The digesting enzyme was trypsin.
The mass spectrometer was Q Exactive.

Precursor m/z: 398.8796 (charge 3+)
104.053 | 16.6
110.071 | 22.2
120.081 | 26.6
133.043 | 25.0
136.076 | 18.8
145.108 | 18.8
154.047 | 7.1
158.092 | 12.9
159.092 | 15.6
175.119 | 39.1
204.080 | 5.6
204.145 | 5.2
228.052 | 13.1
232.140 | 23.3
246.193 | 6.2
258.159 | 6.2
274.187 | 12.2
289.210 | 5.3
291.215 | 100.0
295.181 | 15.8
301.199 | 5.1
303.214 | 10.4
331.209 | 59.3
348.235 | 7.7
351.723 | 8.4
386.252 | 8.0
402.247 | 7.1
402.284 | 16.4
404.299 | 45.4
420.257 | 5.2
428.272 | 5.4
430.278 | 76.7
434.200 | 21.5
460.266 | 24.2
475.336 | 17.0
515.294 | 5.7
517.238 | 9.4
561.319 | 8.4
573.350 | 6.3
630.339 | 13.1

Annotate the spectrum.
145.108 cleaved tag; 158.092 y1-NH3; 159.092 imm(W); 175.119 y1; 204.145 a1; 232.140 b1; 274.187 y2; 434.200 b3; 460.266 y3; 517.238 b4-H2O; 573.350 y4

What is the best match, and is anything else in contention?
(+144.10)-SSDTSLWVR (0.99)

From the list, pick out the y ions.
y1, y2, y3 and y4.

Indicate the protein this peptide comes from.
CMP-sialic acid transporter (Slc35a1, Q61420), residues 201 to 209.